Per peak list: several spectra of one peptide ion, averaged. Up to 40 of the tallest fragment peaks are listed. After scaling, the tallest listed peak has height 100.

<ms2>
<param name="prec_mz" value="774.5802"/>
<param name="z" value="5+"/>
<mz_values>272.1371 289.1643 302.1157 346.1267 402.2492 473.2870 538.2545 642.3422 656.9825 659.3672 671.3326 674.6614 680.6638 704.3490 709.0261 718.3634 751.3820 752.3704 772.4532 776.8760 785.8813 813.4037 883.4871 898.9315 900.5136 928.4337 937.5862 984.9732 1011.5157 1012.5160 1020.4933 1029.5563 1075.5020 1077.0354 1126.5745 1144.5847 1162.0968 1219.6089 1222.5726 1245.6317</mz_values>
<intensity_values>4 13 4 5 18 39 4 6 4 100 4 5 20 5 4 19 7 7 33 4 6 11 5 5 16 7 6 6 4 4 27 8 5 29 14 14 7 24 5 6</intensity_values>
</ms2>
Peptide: DGAYVREHFFGKYPETAALVADWTDEQIWALNR - 99%
Chemical formula: C178H254N46O52
Calculated mass: 3867.8645 Da
Bond coverage: 21 of 32
Protein: Pyruvate dehydrogenase E1 component (aceE, P0AFG8)
Protein's organism: Escherichia coli
Explained peaks: {"y5": 659.3672, "y4": 473.2870, "y6": 772.4532, "b19(2+)": 1077.0354, "b18(2+)": 1020.4933, "b22(2+)": 1219.6089, "b18(3+)": 680.6638, "b19(3+)": 718.3634, "y3": 402.2492, "y7": 900.5136, "y9": 1144.5847, "b20(2+)": 1126.5745, "y2": 289.1643, "b22(3+)": 813.4037, "y8": 1029.5563, "b21(2+)": 1162.0968, "b20(3+)": 751.3820, "b8": 928.4337, "y5-17": 642.3422, "y10": 1245.6317, "b17(2+)": 984.9732, "b13(2+)": 785.8813, "b12(2+)": 704.3490, "b15(2+)": 898.9315, "b10": 1222.5726, "b9": 1075.5020, "y7-17": 883.4871, "internal-TDE": 346.1267, "y2-17": 272.1371, "b9(2+)": 538.2545, "internal-DW": 302.1157, "b17(3+)": 656.9825, "b13-18(2+)": 776.8760}

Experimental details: Organism(s): Escherichia coli. The fragmentation method was HCD.